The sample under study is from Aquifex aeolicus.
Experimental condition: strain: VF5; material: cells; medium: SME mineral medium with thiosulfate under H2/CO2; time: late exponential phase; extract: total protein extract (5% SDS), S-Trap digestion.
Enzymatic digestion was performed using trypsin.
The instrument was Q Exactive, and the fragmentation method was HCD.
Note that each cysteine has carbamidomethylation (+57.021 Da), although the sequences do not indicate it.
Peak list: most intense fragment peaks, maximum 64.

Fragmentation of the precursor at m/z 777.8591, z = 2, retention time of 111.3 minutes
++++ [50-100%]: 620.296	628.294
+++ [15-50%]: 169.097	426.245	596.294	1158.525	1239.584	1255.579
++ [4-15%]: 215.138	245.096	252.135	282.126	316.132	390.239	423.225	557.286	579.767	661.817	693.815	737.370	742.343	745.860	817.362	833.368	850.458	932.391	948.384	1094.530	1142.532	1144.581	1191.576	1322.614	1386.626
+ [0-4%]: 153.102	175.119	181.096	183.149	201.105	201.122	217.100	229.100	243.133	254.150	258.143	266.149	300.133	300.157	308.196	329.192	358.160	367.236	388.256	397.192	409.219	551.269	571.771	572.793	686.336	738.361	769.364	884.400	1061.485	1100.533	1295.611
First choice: APMPPIDM[Oxidation]EMPPGR (confidence 98%)
Chemical formula: C66H107N17O20S3; Monoisotopic mass: 1553.7040 Da; Precursor mass error: -0.3 ppm; Intensity explained: 61%; Source protein: Ferredoxin oxidoreductase alpha subunit (forA1, O67254); Position in protein: 224-237; Taxon: Aquifex aeolicus; Measured neutral mass: 1553.704 Da; Residues the ladder does not order: P12-G13
Fragment ions: b2 = 169.097, y1 = 175.119, int(PM-CO) = 201.105, int(PM) = 229.100, int(PPG) = 252.135, b3-H2O = 282.126, b3 = 300.133, int(PPI) = 308.196, y3 = 329.192, b4 = 397.192, y4-NH3 = 409.219, int(PPID) = 423.225, y4 = 426.245, y5 = 557.286, y10²⁺ = 579.767, y11-CH4SO²⁺ = 596.294, y11²⁺ = 628.294, y12-CH4SO²⁺ = 661.817, y6 = 686.336, y12²⁺ = 693.815, y13²⁺ = 742.343, prec-CH4SO²⁺ = 745.860, y7-CH4SO = 769.364, y7 = 833.368, y8 = 948.384, y9 = 1061.485, y10-CH4SO = 1094.530, y10 = 1158.525, y11-CH4SO = 1191.576, y11 = 1255.579, y12-CH4SO = 1322.614, y12 = 1386.626